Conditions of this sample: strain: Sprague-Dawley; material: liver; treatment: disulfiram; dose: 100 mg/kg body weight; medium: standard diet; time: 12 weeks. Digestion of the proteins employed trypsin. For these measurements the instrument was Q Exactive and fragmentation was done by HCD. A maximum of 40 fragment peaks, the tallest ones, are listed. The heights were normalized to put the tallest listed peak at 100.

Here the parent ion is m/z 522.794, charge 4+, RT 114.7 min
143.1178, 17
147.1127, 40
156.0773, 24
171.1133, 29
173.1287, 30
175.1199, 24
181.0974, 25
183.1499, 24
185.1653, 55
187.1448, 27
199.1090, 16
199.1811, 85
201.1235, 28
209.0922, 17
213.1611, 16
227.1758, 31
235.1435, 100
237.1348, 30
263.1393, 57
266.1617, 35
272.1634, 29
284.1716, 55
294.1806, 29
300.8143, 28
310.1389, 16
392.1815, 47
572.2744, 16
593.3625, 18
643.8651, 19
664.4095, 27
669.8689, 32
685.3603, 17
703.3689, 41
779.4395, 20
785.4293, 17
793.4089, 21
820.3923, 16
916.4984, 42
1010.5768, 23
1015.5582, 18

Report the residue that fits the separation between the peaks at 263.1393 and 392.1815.
The gap comes to 129.0422. The residue that fits is glutamate (E), residue mass 129.0426.

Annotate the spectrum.
147.1127 -> y1, 284.1716 -> y2, 664.4095 -> y6, 779.4395 -> y7, 916.4984 -> y8, 1015.5582 -> y9, 643.8651 -> y12^2+, 263.1393 -> b2, 392.1815 -> b3, 703.3689 -> b6, 266.1617 -> y2-H2O, 572.2744 -> b5-H2O, 685.3603 -> b6-H2O, 235.1435 -> a2, 143.1178 -> internal-GL-CO, 171.1133 -> internal-GL, 173.1287 -> internal-VT-CO, 181.0974 -> internal-PT-H2O, 185.1653 -> internal-IV-CO, 199.1090 -> internal-PT, 201.1235 -> internal-VT, 213.1611 -> internal-IV, 237.1348 -> internal-VH

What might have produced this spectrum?
1) YVEPTIVTGLVHDAPIVHK 0.99

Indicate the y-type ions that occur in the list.
y1, y2, y6, y7, y8, y9 and y12.

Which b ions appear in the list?
b2, b3 and b6.

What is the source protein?
Alpha-aminoadipic semialdehyde dehydrogenase (Aldh7a1, Q64057), residues 408 to 426.

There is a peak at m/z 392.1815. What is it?
m/z 392.1815 is assigned as b3, that is, the first 3 residues (YVE), charge 1+.